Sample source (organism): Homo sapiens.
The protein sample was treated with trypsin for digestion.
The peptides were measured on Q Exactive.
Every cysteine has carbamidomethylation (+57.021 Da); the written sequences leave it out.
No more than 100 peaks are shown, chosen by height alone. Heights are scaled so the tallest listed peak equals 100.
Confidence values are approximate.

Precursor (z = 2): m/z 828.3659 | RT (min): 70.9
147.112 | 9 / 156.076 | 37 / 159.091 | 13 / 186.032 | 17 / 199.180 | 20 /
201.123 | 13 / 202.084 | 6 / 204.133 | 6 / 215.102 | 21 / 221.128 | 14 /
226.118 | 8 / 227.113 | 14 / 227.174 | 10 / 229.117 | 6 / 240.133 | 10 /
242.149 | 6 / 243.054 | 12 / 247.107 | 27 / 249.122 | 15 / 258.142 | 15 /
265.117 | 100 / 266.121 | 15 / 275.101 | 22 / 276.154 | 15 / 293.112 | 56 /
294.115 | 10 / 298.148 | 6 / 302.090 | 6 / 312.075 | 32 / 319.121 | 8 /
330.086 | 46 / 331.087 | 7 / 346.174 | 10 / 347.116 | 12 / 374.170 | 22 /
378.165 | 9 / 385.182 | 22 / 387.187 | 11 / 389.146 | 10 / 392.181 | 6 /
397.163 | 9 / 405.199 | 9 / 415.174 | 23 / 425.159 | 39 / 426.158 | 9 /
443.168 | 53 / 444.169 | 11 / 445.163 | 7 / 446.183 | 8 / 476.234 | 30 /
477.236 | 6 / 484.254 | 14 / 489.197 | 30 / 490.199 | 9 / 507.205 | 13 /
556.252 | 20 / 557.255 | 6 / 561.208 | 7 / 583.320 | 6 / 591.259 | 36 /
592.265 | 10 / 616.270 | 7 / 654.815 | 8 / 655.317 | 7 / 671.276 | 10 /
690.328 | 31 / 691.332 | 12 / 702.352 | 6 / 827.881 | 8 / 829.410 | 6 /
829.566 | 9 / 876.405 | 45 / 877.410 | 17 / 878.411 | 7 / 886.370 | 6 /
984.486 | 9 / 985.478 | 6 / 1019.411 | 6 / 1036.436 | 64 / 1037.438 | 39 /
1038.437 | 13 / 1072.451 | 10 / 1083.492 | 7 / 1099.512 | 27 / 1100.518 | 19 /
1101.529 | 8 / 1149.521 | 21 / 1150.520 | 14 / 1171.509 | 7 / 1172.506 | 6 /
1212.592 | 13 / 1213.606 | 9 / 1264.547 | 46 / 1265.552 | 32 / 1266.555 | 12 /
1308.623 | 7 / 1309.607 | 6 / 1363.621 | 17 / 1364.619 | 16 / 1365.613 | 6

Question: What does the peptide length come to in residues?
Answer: Number of residues: 13.

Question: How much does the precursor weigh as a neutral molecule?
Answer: 1654.717 Da, obtained as 2 × (m/z − 1.00728).

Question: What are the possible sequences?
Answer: EYVDICWVDAEEK - 99%

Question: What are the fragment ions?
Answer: y1 +K = 147.11, y2 +E = 276.15, y3 +E = 405.20, y4 +A = 476.23, y5 +D = 591.26, y6 +V = 690.33, y7 +W = 876.41, y8 +C = 1036.44, y9 +I = 1149.52, y10 +D = 1264.55, y11 +V = 1363.62, b2 +EY = 293.11, b3 +V = 392.18, b4 +D = 507.21, y2-H2O = 258.14, y3-H2O = 387.19, y8-NH3 = 1019.41, b2-H2O = 275.10, b3-H2O = 374.17, b4-H2O = 489.20, a2 = 265.12, int. DI-CO = 201.12, int. VD = 215.10, int. DI = 229.12, int. CW-CO = 319.12, int. CW = 347.12, int. YVD = 378.17, int. DIC = 389.15, int. CWV = 446.18, int. CWVD = 561.21, imm. W = 159.09, a2 iso1 = 266.12, b2 iso1 = 294.12, y4 iso1 = 477.24, b4-H2O iso1 = 490.20, y5 iso1 = 592.27, y6 iso1 = 691.33, y7 iso1 = 877.41, y7 iso2 = 878.41, y8 iso1 = 1037.44, y8 iso2 = 1038.44, y9 iso1 = 1150.52, y10 iso1 = 1265.55, y10 iso2 = 1266.56, y11 iso1 = 1364.62, y11 iso2 = 1365.61